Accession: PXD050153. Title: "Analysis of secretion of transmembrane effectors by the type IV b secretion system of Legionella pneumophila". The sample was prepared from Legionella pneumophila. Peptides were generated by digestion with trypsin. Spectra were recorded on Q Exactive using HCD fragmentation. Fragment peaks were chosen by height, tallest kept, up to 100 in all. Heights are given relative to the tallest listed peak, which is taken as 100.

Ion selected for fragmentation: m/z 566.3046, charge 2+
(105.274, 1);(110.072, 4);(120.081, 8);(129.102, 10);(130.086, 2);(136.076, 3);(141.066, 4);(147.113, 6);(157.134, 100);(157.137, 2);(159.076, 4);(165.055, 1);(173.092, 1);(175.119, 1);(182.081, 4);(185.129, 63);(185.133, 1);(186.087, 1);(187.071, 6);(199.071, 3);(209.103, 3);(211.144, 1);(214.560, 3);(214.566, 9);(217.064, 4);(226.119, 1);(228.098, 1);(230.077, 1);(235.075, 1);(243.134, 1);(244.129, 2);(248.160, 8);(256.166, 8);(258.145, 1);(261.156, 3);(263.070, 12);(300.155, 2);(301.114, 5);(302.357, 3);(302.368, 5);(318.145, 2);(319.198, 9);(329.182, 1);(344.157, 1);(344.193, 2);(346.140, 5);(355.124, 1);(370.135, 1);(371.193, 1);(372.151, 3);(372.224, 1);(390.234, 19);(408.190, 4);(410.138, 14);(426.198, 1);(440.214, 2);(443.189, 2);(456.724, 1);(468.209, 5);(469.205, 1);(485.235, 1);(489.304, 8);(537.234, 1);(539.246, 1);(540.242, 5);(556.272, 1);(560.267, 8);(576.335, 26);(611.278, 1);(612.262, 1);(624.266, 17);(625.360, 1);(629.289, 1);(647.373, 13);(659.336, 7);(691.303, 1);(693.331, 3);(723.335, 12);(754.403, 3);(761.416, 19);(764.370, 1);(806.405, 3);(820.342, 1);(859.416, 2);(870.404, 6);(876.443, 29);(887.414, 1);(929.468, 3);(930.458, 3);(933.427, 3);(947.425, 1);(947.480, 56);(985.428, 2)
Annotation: 147.11 (y1); 248.16 (y2); 319.20 (y3); 390.23 (y4); 489.30 (y5); 576.34 (y6); 647.37 (y7); 761.42 (y8); 876.44 (y9); 947.48 (y10); 185.13 (b2); 256.17 (b3); 371.19 (b4); 485.24 (b5); 556.27 (b6); 129.10 (y1-18); 130.09 (y1-17); 372.22 (y4-18); 859.42 (y9-17); 929.47 (y10-18); 930.46 (y10-17); 468.21 (b5-17); 539.25 (b6-17); 157.13 (a2); 141.07 (int(AS-18)); 159.08 (int(AS)); 173.09 (int(AT)); 186.09 (int(NA)); 187.07 (int(AD)); 226.12 (int(AAT-18)); 230.08 (int(DN)); 244.13 (int(AAT)); 258.15 (int(ASV)); 300.16 (int(LAD)); 301.11 (int(ADN)); 329.18 (int(ASVA)); 372.15 (int(ADNA))
Plausible peptides:
* ALADNASVAATK: 0.99
PTMs: none | Elemental formula: C47H82N14O18 | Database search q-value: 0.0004